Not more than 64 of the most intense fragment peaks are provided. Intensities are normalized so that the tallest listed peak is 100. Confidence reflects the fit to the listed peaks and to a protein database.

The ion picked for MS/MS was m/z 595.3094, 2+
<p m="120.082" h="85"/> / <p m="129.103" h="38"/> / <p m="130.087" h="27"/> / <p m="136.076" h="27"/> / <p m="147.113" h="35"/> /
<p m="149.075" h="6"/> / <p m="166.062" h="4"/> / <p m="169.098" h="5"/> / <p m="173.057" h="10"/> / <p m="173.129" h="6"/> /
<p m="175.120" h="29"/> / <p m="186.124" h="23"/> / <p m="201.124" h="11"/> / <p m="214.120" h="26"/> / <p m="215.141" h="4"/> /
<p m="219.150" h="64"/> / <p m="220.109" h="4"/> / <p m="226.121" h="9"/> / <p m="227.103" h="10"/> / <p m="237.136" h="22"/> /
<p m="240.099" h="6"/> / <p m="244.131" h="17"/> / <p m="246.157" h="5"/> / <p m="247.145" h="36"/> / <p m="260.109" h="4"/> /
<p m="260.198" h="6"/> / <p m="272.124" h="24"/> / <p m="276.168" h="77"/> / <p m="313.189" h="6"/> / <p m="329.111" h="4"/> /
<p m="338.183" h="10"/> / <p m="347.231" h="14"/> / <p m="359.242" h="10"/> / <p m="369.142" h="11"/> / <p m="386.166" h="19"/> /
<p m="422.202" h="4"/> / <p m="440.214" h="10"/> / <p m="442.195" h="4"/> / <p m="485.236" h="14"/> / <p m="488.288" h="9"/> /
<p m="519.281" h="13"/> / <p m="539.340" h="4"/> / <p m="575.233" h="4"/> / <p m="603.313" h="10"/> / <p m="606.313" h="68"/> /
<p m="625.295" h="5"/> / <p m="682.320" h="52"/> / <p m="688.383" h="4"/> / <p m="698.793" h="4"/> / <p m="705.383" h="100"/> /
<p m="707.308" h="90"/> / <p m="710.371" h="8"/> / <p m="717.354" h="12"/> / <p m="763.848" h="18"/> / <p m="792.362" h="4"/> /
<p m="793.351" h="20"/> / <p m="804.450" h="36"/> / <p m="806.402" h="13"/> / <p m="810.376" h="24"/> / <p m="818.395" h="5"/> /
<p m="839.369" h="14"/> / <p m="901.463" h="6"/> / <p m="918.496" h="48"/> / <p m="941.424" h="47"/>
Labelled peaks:
- 147.113: y1
- 260.198: y2
- 347.231: y3
- 519.281: y5
- 606.313: y6
- 705.383: y7
- 804.450: y8
- 918.496: y9
- 173.057: b2
- 272.124: b3
- 386.166: b4
- 485.236: b5
- 129.103: y1-H2O
- 130.087: y1-NH3
- 901.463: y9-NH3
- 369.142: b4-NH3
- 244.131: a3
- 313.189: int VNV
Best match: DGVNVVSGDSIK
Match confidence: confident
Chemical formula: C49H84N14O20; Monoisotopic mass: 1188.5986 Da; Cleavages seen: 9 of 11; Stretches of unproven order: D1-G2, G8-D9

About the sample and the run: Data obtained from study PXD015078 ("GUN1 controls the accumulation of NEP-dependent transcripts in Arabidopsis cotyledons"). The analysed material came from Arabidopsis thaliana. The sample: strain: Col-0; genotype: wild type; material: seedlings (cotyledons); treatment: lincomycin; time: 6 days after sowing; extract: soluble protein fraction. Enzymatic digestion was performed using trypsin. Note that the instrument was Q Exactive.